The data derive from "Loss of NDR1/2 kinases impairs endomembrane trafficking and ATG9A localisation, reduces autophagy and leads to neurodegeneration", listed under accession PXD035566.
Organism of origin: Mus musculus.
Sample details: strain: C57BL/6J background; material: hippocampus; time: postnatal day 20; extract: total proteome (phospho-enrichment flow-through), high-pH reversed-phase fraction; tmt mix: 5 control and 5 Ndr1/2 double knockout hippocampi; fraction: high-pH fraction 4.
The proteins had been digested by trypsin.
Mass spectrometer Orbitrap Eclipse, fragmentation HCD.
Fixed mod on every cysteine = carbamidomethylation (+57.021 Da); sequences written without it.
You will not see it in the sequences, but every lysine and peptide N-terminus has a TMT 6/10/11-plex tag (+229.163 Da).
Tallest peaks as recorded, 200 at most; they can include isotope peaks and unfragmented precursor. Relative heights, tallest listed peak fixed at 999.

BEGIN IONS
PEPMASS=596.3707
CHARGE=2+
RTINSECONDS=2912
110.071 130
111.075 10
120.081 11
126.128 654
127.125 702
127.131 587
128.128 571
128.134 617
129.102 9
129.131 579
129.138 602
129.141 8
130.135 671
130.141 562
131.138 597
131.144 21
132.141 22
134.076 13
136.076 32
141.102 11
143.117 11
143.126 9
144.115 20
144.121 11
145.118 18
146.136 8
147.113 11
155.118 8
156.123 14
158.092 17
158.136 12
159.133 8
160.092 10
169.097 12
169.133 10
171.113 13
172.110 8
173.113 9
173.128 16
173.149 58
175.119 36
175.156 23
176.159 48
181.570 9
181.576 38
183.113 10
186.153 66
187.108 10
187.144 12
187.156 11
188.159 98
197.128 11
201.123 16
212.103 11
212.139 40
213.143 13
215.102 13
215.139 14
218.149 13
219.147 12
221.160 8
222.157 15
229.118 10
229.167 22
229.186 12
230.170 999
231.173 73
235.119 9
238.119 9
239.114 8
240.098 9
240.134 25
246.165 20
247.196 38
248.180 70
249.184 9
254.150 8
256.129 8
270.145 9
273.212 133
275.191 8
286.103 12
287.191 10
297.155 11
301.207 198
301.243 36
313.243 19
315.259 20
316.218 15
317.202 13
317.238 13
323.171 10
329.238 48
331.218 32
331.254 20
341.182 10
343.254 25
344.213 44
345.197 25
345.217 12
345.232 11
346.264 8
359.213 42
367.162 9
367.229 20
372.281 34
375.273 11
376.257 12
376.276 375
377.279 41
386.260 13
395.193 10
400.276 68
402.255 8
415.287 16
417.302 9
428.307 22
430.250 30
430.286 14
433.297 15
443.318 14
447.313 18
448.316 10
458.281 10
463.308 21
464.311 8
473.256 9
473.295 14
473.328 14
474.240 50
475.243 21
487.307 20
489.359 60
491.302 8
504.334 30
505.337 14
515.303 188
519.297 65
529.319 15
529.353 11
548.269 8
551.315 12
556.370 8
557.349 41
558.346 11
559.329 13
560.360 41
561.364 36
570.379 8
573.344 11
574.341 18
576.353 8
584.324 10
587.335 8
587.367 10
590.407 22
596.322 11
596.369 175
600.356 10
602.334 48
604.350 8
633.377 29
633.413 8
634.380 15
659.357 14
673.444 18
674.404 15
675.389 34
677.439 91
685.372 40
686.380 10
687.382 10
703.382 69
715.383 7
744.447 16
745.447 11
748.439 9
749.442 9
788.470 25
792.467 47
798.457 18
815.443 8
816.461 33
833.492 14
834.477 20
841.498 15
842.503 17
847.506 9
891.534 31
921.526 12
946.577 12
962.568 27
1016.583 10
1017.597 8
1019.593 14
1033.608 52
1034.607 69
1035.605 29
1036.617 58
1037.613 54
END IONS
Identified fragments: [(376.276, "y1"), (489.359, "y2"), (590.407, "y3"), (677.439, "y4"), (792.467, "y5"), (891.534, "y6"), (301.207, "b1"), (400.276, "b2"), (515.303, "b3"), (602.334, "b4"), (703.382, "b5"), (816.461, "b6"), (584.324, "b4-H2O"), (685.372, "b5-H2O"), (798.457, "b6-H2O"), (273.212, "a1"), (372.281, "a2"), (487.307, "a3"), (574.341, "a4"), (675.389, "a5"), (788.470, "a6"), (587.367, "precursor-H2O^2"), (596.369, "precursor^2"), (230.170, "cleaved tag"), (126.128, "tag reporter"), (127.125, "tag reporter"), (127.131, "tag reporter"), (128.128, "tag reporter"), (128.134, "tag reporter"), (129.131, "tag reporter"), (129.138, "tag reporter"), (129.141, "tag reporter"), (130.135, "tag reporter"), (130.141, "tag reporter"), (131.138, "tag reporter"), (131.144, "tag reporter"), (132.141, "tag reporter+i"), (231.173, "cleaved tag+i"), (377.279, "y1+i"), (686.380, "b5-H2O+i")]
Leading candidate: AVDSTLK (firm, 99%)
PTMs: only the fixed ones
Calculated mass: 1190.7276 Da
Organism: Mus musculus
Neutral mass: 1190.727 Da
Residues the ladder does not order: none
Likely interfering peptide: NVGSLDK, charge 2, m/z 595.86; its peaks: y2 491.302, b4 587.335, y5 748.439, b6 815.443, y6 847.506